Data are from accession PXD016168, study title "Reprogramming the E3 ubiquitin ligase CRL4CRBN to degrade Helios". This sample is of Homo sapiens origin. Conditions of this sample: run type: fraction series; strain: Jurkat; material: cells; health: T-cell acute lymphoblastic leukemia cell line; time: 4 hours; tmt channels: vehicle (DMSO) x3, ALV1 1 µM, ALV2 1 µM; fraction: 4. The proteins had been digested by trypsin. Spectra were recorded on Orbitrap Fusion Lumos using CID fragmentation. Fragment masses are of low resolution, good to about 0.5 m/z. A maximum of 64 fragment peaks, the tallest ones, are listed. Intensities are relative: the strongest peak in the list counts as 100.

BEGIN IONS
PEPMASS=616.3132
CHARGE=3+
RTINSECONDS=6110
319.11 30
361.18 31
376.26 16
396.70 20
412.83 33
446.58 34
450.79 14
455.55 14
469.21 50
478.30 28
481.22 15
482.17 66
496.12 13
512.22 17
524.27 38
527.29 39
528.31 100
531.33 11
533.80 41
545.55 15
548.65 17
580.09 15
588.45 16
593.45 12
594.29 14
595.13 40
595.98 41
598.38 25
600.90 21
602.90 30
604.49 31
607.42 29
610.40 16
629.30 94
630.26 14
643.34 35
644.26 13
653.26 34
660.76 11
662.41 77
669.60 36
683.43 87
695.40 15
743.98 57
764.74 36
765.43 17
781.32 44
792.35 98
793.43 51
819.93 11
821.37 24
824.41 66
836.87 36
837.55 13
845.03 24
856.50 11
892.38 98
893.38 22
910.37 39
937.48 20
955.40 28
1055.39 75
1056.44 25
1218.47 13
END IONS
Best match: [+229.1629]-EPAPAEIEQEYWR (99%)
Modifications: a TMT 6/10/11-plex tag on the N-terminus; Elemental formula: C81[13C]4H124N19[15N]O26; Explained intensity: 31%; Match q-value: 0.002; Protein match: Protein Jumonji (JARID2, Q92833); Residues: 840-852; Neutral mass: 1845.918 Da
Fragment ions:
- y2, 361.18
- b6++, 412.83
- y6++, 455.55
- b7++, 469.21
- y7++, 512.22
- y3, 524.27
- b3, 527.29
- b8++, 533.80
- precursor-H2O+++, 610.40
- y4, 653.26
- y10++, 660.76
- b10++, 662.41
- b5, 695.40
- b11++, 743.98
- y5, 781.32
- b6, 824.41
- b12++, 836.87
- y6, 910.37
- b7, 937.48